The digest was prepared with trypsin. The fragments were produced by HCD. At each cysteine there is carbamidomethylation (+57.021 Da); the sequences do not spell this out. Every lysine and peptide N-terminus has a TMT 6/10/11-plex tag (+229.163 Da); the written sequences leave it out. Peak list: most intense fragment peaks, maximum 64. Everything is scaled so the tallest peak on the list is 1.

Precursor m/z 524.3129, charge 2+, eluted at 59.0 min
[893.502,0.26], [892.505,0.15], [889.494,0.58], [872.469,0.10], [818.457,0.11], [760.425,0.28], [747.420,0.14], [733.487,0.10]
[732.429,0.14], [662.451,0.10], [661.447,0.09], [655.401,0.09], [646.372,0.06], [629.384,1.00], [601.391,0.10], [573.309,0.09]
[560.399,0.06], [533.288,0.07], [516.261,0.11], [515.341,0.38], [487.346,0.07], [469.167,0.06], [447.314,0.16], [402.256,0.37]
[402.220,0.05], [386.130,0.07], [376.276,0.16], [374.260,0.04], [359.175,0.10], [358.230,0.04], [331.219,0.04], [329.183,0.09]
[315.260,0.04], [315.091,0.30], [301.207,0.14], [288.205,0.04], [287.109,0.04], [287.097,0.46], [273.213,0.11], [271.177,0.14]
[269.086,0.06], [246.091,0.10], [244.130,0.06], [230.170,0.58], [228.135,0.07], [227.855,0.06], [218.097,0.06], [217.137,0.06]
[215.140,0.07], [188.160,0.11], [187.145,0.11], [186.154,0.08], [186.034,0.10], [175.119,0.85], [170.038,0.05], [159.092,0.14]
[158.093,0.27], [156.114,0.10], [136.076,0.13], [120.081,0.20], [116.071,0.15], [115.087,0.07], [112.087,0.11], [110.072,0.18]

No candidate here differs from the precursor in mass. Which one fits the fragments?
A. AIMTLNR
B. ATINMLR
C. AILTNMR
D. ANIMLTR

B fits best.

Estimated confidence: firm
Interpreted peaks: 629.384 b4 | 175.119 y1 | 230.170 whole tag | 515.341 b3 | 402.256 b2 | 760.425 b5 | 158.093 y1-NH3 | 747.420 y6 | 271.177 y2-NH3 | 732.429 a5 | 301.207 b1 | 112.087 Imm-R-NH3 | 273.213 a1 | 516.261 y4-NH3 | 601.391 a4 | 359.175 int. INM | 329.183 int. TIN | 533.288 y4 | 487.346 a3 | 646.372 y5 | 402.220 y3-NH3 | 288.205 y2 | 374.260 a2